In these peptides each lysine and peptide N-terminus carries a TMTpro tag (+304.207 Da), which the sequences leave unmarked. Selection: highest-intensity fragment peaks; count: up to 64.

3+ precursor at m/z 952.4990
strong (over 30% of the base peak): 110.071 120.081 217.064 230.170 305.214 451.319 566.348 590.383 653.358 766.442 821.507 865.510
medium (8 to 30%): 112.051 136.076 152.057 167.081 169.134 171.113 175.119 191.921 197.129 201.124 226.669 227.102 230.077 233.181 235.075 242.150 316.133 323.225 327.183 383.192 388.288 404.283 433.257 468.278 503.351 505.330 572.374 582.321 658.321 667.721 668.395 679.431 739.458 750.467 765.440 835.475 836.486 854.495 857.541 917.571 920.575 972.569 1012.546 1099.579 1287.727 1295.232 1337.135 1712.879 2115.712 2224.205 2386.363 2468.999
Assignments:
451.319 → y1 +K
566.348 → y2 +D
679.431 → y3 +L
750.467 → y4 +A
821.507 → y5 +A
920.575 → y6 +V
468.278 → b1 +Y
582.321 → b2 +N
653.358 → b3 +A
766.442 → b4 +L
865.510 → b5 +V
1012.546 → b6 +M[Oxidation]
1099.579 → b7 +S
171.113 → int(VA)
217.064 → int(M[Oxidation]S-H2O)
230.077 → int(ND)
235.075 → int(M[Oxidation]S)
242.150 → int(VAA)
120.081 → Imm-F
136.076 → Imm-Y
305.214 → cleaved tag
Peptide candidates:
- YNALVM[Oxidation]SAFNNDAGFVAALDK | almost certain
Calculated monoisotopic mass: 2854.4821 Da; Mass error: -2.4 ppm; Backbone bonds with an ion: 13 of 20; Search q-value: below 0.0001; Protein's organism: Homo sapiens; Measured neutral mass: 2854.475 Da

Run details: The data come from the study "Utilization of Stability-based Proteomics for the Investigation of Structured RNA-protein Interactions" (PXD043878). organism=Homo sapiens. Sample conditions: strain: LNCaP; material: nuclear lysate. Protease for the digest: trypsin. The spectra come from Orbitrap Exploris 480, and fragmentation was by HCD.